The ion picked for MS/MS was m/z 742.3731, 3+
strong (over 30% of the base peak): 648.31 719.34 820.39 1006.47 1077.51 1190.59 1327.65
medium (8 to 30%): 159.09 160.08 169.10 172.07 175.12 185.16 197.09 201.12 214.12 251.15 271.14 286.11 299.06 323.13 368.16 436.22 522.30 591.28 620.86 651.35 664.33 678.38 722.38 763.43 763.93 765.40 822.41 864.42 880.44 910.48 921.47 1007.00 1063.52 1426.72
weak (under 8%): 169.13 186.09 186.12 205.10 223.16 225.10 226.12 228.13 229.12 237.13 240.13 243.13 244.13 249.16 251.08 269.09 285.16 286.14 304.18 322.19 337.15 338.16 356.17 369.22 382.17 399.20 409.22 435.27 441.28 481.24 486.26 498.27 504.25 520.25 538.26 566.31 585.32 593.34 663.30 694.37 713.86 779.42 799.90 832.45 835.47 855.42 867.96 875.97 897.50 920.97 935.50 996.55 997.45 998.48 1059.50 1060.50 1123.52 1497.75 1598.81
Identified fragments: [(175.12, "y(1)"), (504.25, "y(4)"), (591.28, "y(5)"), (648.31, "y(6)"), (719.34, "y(7)"), (820.39, "y(8)"), (1006.47, "y(9)"), (1077.51, "y(10)"), (1190.59, "y(11)"), (1327.65, "y(12)"), (664.33, "y(12)(2+)"), (1426.72, "y(13)"), (713.86, "y(13)(2+)"), (1497.75, "y(14)"), (1598.81, "y(15)"), (799.90, "y(15)(2+)"), (864.42, "y(16)(2+)"), (920.97, "y(17)(2+)"), (1063.52, "y(20)(2+)"), (214.12, "b(2)"), (271.14, "b(3)"), (498.27, "b(5)"), (1059.50, "y(10)-18"), (855.42, "y(16)-18(2+)"), (197.09, "b(2)-17"), (368.16, "b(4)-17"), (481.24, "b(5)-17"), (186.12, "a(2)"), (172.07, "internal NG"), (223.16, "internal HL-28"), (228.13, "internal NL"), (237.13, "internal VH"), (243.13, "internal LE"), (251.15, "internal HL"), (285.16, "internal GNL"), (286.11, "internal NGN"), (322.19, "internal HLA"), (399.20, "internal NGNL"), (409.22, "internal TAVH"), (159.09, "Imm-W"), (921.47, "y(17)(2+)+i"), (1060.50, "y(10)-18+i")]
Proposed peptide: VNGNLETAVHLAWTAGSNNTR
Certainty: 99%
Mass error: -0.5 ppm
Share of listed intensity explained: 64%
Protein match: Non-selective voltage-gated ion channel VDAC3 (vdac3, A0A8P4GNA2)
Residues: 239-259
Species: Dicentrarchus labrax
Precursor neutral mass: 2224.097 Da

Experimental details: The specimen is from Dicentrarchus labrax. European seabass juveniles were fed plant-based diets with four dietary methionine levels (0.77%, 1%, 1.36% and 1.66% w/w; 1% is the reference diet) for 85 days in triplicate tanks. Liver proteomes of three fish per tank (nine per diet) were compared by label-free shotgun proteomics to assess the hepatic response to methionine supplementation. Sample conditions: material: liver; time: 85 days of feeding. Cleavage enzyme: trypsin. Run on Q Exactive.